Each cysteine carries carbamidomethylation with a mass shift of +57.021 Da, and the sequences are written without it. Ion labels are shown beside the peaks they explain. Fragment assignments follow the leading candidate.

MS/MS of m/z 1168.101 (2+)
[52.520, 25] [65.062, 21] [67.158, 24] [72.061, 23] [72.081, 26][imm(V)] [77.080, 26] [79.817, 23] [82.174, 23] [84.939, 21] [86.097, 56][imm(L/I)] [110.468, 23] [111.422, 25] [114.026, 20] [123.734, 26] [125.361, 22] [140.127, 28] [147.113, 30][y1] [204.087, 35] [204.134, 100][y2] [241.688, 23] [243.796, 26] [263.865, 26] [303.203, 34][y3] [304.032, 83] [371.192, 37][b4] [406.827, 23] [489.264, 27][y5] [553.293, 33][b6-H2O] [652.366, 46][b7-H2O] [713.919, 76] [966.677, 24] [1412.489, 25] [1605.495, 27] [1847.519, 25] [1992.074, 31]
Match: LGAEVTVVEYLGAIGAGMDGEVGK
Estimated probability: 60%
Precursor neutral mass: 2334.187 Da

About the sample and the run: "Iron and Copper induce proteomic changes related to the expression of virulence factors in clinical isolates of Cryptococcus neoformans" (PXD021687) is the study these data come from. Taxonomy: Cryptococcus neoformans VNI. Sample details: strain: clinical isolate 2807 (VNI); material: cytoplasmic protein extract of yeast cells; medium: minimal medium. Peptides were produced with trypsin as the protease. Spectrometer: Q Exactive HF.